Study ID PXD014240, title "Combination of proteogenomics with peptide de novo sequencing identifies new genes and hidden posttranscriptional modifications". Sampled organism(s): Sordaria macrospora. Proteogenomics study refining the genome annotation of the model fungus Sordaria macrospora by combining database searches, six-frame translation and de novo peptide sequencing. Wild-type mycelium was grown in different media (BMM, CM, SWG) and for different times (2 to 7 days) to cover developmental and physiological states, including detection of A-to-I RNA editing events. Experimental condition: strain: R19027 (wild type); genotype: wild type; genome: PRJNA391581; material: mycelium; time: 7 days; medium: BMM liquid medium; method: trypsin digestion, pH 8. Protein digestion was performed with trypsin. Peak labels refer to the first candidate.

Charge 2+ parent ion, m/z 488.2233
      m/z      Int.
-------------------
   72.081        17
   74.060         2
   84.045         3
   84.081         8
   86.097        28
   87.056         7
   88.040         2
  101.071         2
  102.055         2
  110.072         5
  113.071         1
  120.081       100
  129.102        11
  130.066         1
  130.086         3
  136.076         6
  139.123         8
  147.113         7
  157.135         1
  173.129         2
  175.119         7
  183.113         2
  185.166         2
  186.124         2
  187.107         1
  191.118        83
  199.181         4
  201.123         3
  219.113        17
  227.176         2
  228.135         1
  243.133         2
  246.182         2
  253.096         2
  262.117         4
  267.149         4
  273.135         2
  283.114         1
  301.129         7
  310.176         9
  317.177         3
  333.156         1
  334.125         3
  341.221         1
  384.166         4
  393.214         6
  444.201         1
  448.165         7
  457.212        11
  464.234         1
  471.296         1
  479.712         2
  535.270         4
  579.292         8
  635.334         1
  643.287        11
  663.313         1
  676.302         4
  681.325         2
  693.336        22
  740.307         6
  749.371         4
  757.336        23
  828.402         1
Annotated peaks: 147.113 [y1 +K]; 310.176 [y2 +Y]; 457.212 [y3 +M[Oxidation]]; 643.287 [y4 +W]; 757.336 [y5 +N]; 219.113 [b2 +AF]; 333.156 [b3 +N]; 129.102 [y1-H2O]; 130.086 [y1-NH3]; 393.214 [y3-CH4SO]; 579.292 [y4-CH4SO]; 693.336 [y5-CH4SO]; 740.307 [y5-NH3]; 191.118 [a2]; 479.712 [p-NH3^2]; 262.117 [internal FN]; 273.135 [internal NW-CO]; 301.129 [internal NW]; 334.125 [internal WM[Oxidation]]; 448.165 [internal NWM[Oxidation]]; 84.081 [imm. K-NH3]; 87.056 [imm. N]; 120.081 [imm. F]; 136.076 [imm. Y]
Proposed peptide: AFNWM[Oxidation]YK
How sure: very strong
PTMs: oxidation on M5 | Formula: C47H62N10O11S | Calculated monoisotopic mass: 974.4320 Da | Error: +0.0 ppm | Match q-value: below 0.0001 | From protein: Aminotransferase class V domain-containing protein (SMACR_07302, A0A8S8ZNT8) | Residues: 408-414 | Residues whose order the peaks leave open: A1-F2